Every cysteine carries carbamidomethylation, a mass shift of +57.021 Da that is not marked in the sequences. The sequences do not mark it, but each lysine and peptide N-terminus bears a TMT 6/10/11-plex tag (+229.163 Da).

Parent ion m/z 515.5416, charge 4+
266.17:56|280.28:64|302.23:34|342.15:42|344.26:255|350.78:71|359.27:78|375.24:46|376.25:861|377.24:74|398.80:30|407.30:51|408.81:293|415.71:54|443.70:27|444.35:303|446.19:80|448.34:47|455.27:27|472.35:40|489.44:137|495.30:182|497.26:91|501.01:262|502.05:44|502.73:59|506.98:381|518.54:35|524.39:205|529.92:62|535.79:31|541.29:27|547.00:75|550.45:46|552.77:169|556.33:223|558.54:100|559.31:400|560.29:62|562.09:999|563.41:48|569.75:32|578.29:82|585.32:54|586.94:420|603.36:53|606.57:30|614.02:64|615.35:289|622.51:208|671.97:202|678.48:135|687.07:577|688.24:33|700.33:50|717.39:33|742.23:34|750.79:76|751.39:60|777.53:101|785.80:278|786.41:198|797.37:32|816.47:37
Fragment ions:
376.25  y1 +K
489.44  y2 +L
603.36  y3 +N
717.39  y4 +N
529.92  y7^2 +DIL
586.94  y8^2 +N
622.51  y9^2 +A
687.07  y10^2 +E
446.19  b2 +DT
559.31  b3 +L
816.47  b5 +QE
408.81  b5^2
444.35  b6^2 +A
615.35  b9^2 +NDI
671.97  b10^2 +L
785.80  b12^2 +NN
377.24  y1 isotope
560.29  b3 isotope
Likeliest peptide: DTLQEANDILNNLK
Assignment confidence: 99%
Modified residues: only the fixed ones
Molecular formula: C83[13C]8H153N21[15N]2O30
Explained intensity: 47%
Cleavages seen: 11 of 13
Protein: Laminin subunit gamma-1 (LAMC1, P11047)
Organism: Homo sapiens
Precursor neutral mass: 2058.137 Da
Order not shown by the fragments: D1-T2, D8-I9

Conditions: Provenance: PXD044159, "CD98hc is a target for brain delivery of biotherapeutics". The sample derives from Homo sapiens. Protein cleavage by trypsin. Acquisition details: instrument Orbitrap Fusion, fragmentation CID. Fragment tolerance: 0.5 m/z.